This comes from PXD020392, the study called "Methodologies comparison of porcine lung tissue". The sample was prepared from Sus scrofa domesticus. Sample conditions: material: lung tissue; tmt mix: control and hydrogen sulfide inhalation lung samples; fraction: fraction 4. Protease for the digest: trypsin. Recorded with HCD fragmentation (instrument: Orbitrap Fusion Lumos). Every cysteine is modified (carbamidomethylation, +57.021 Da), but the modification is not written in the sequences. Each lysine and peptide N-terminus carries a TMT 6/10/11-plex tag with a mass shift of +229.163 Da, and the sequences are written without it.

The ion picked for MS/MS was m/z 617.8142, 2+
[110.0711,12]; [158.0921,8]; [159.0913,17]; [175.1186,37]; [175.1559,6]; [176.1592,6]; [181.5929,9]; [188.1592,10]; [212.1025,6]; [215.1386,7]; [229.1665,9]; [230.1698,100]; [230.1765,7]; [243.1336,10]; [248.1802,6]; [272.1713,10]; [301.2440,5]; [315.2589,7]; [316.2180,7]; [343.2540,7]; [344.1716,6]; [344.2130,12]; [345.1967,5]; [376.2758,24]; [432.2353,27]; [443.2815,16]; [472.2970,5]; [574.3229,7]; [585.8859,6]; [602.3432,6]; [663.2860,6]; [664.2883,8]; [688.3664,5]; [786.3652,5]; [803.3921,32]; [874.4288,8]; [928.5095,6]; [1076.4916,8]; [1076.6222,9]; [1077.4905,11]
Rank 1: NVMNDAWR
Confidence: 99%
PTMs: only the fixed ones
Elemental formula: C50[13C]4H84N15[15N]O15S
Calculated mass: 1233.6127 Da
Backbone bonds with an ion: 7 of 7
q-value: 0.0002
Observed mass: 1233.614 Da
Annotation: 175.1186 is y1; 432.2353 is y3; 344.2130 is b1; 443.2815 is b2; 574.3229 is b3; 688.3664 is b4; 803.3921 is b5; 874.4288 is b6; 158.0921 is y1-17; 344.1716 is y2-17; 786.3652 is b5-17; 316.2180 is a1; 159.0913 is imm. W; 230.1698 is cleaved tag